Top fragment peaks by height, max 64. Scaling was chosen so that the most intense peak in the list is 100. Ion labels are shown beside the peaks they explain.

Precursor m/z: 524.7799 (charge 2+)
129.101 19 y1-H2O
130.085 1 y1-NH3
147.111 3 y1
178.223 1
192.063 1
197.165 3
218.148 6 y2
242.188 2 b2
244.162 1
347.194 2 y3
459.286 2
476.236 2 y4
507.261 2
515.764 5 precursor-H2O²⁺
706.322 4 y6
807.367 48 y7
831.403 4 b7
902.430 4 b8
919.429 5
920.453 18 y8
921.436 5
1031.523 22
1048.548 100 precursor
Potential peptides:
* KITTEEEAK | 0.99
Modifications: none; Formula: C44H77N11O18; Calculated mass: 1047.5448 Da; Share of listed intensity explained: 84%; Order not fixed by the main ion series: T4-E5

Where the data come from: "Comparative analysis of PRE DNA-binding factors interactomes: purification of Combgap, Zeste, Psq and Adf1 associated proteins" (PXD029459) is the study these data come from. Source species: Drosophila melanogaster. Recorded for this sample: strain: S2 cells; material: nuclear extract; extract: immunoprecipitation eluate. The proteins had been digested by trypsin. Instrument = Orbitrap Fusion Lumos.